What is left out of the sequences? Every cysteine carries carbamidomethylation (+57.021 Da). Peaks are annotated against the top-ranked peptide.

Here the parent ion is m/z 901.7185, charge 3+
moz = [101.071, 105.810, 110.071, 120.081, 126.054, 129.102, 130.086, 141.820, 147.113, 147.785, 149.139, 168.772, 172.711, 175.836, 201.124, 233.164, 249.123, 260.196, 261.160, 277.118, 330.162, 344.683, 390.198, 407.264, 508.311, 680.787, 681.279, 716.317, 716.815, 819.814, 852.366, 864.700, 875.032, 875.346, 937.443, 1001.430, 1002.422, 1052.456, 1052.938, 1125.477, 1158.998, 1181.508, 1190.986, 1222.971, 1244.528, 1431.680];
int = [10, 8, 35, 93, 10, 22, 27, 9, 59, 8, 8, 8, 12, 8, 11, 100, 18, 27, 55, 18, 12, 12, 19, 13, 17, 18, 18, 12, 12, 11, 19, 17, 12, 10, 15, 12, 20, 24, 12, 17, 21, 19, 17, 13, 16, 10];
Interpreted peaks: 147.11 = y1 +K, 260.20 = y2 +I, 407.26 = y3 +F, 508.31 = y4 +T, 1001.43 = y8, 1244.53 = y10 +QD, 261.16 = b2 +LF, 390.20 = b3 +E, 680.79 = b11++, 129.10 = y1-H2O, 130.09 = y1-NH3, 937.44 = y8-CH4SO, 233.16 = a2, 249.12 = TF internal, 277.12 = FE internal, 101.07 = immonium Q, 110.07 = immonium H, 120.08 = immonium F
Sequences that fit:
1. LFEFM(ox)HETHDGVQDM(ox)ACDTFIK: 90%
Modifications: oxidation on M5 and oxidation on M15
Calculated mass: 2702.1451 Da
Mass error: -4.2 ppm
Protein's organism: Homo sapiens
Observed mass: 2702.134 Da
Residues whose order the peaks leave open: L1-F2, F4-G11, Q13-D14, M15-D18

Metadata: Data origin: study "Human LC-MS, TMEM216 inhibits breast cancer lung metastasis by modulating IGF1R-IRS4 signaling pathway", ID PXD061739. The sample analysed here came from Homo sapiens. Conditions of this sample: strain: 293FT; material: cells; genotype: Flag-TMEM216 expression; treatment: Flag pull-down, bait TMEM216; extract: anti-Flag affinity eluate, SDS-PAGE gel band. Protein digestion was performed with trypsin. For these measurements the instrument was Q Exactive and fragmentation was done by HCD.